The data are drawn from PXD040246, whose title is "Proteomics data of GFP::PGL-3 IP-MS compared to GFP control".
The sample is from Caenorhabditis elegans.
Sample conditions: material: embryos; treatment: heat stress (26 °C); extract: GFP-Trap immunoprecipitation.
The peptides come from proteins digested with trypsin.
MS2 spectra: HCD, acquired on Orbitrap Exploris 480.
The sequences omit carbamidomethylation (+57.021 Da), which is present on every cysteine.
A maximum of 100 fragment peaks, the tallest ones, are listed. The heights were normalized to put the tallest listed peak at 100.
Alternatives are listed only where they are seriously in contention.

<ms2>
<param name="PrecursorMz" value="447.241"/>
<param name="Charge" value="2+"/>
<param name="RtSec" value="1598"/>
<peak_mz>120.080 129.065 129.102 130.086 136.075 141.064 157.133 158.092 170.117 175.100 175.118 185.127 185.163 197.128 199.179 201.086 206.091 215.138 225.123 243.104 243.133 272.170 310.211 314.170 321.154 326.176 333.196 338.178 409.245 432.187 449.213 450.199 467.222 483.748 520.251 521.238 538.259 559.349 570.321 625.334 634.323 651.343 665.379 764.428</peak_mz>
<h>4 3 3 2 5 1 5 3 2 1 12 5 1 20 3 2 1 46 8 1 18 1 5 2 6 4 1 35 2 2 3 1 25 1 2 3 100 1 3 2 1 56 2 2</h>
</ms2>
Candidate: ELIAEYR - 0.99
Modifications: none; Chemical formula: C40H64N10O13; Monoisotopic mass: 892.4654 Da; Intensity explained: 85%; Bond coverage: 6 of 6; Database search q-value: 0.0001; Protein: DNA replication licensing factor mcm-5 (mcm-5, Q21902); Residues: 27-33; Protein's organism: Caenorhabditis elegans; Neutral mass: 892.467 Da; Residues whose order the peaks leave open: none
Labelled peaks: 136.075 = imm Y, 157.133 = int. IA-CO, 158.092 = y1-NH3, 175.118 = y1, 185.127 = int. IA, 201.086 = int. AE, 215.138 = a2, 225.123 = b2-H2O, 243.133 = b2, 314.170 = int. IAE, 321.154 = y2-NH3, 326.176 = y5^2+, 338.178 = y2, 409.245 = b4-H2O, 449.213 = y3-H2O, 450.199 = y3-NH3, 467.222 = y3, 520.251 = y4-H2O, 521.238 = y4-NH3, 538.259 = y4, 634.323 = y5-NH3, 651.343 = y5, 764.428 = y6